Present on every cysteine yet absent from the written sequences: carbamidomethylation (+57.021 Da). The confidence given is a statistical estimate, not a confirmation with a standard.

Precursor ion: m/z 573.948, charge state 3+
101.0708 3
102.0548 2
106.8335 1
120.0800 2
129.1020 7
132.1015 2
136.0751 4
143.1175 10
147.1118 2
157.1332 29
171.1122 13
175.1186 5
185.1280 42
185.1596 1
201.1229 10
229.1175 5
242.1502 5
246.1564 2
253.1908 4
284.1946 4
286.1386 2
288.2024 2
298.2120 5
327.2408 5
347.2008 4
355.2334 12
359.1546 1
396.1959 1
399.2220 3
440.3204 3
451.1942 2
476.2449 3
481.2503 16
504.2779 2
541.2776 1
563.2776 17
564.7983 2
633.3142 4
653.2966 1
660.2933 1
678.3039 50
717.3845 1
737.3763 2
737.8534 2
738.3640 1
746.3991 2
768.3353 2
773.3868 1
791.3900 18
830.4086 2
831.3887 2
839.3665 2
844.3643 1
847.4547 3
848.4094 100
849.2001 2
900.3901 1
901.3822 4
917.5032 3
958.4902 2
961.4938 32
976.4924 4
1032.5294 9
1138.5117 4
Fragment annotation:
m/z 101.0708: imm(Q)
m/z 102.0548: imm(E)
m/z 136.0751: imm(Y)
m/z 175.1186: y1
m/z 201.1229: a2
m/z 229.1175: b2
m/z 653.2966: y4
m/z 737.8534: y12-NH3++
m/z 768.3353: y5
m/z 839.3665: y6
m/z 1138.5117: y9
Shortlist:
- DIQPKPTTADEWYR 0.90
Mods: none; Intensity explained: 8%; Backbone bonds with an ion: 6 of 13; Protein match: site-specific DNA-methyltransferase (adenine-specific) (DWX27_01965, A0A412PJZ8); Location: 813-826; Precursor neutral mass: 1718.822 Da
Probable co-eluting peptide: LAIGIDSETAR [z=2] - b2 185.1280, y2 246.1564, b3 298.2120, y3 347.2008, b4 355.2334, y4 476.2449, y5 563.2776, y6 678.3039, y7 791.3900, y8 848.4094, y9 961.4938, y10 1032.5294

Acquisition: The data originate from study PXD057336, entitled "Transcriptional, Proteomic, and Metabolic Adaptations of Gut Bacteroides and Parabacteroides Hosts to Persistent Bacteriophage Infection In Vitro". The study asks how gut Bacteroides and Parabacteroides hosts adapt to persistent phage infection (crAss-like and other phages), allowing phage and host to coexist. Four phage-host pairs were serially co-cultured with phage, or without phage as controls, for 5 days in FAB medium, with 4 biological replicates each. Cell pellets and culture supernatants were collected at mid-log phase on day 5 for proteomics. Enzyme used for proteolysis: trypsin. Acquired on Orbitrap Exploris 480 with HCD.